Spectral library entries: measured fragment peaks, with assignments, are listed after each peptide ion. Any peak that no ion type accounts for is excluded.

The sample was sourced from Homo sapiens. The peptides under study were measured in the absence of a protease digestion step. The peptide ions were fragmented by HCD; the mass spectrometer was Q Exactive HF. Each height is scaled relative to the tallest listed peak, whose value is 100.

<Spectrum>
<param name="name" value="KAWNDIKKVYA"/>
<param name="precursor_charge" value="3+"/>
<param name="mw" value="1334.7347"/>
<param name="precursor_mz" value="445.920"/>
<productMz>136.076 159.092 183.113 253.119 356.266 361.234 416.157 440.244 480.283 519.328 568.809 598.263 604.328 608.377 615.289</productMz>
<y>100 32 14 49 14 52 14 15 24 13 19 42 19 49 39</y>
<assignment>"imm(Y)" "imm(W)" "b2-NH3" "y2" "internal KKV" "y6 2+" "internal WND" "parent-NH3 3+" "y4" "internal KKVY" "y9 2+" "b5-NH3" "y10 2+" "y5" "b5"</assignment>
</Spectrum>
P(correct): 0.99

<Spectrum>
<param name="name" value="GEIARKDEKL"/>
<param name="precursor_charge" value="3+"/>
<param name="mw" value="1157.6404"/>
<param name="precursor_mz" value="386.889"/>
<productMz>84.045 84.081 86.097 102.056 132.102 159.077 187.072 240.134 258.145 260.197 324.866 371.229 389.240 421.249 430.254 471.268 477.792 478.285 486.796</productMz>
<y>12 27 100 19 11 76 42 15 6 8 6 7 7 44 48 7 7 9 57</y>
<assignment>"imm(E-H2O)" "imm(K-NH3)" "imm(L/I)" "imm(E)" "y1" "a2" "b2" "internal EK-H2O" "internal EK" "y2" "y8 3+" "y3-H2O" "y3" "y7-H2O 2+" "y7 2+" "internal ARKD" "y8-H2O 2+" "y8-NH3 2+" "y8 2+"</assignment>
</Spectrum>
P(correct): 0.99

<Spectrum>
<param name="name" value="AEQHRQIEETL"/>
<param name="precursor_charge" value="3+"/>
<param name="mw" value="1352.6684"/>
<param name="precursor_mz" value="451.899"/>
<productMz>101.072 102.055 110.072 132.102 173.092 201.087 215.140 233.150 375.686 432.229 496.750 561.272 602.790 611.795 622.307 750.367 863.449</productMz>
<y>21 30 16 100 49 31 8 12 36 25 62 46 18 7 6 6 7</y>
<assignment>"imm(Q)" "imm(E)" "imm(H)" "y1" "a2" "b2" "y2-H2O" "y2" "b6 2+" "b7 2+" "b8 2+" "b9 2+" "b10-H2O 2+" "b10 2+" "b5" "b6" "b7"</assignment>
</Spectrum>
P(correct): 0.99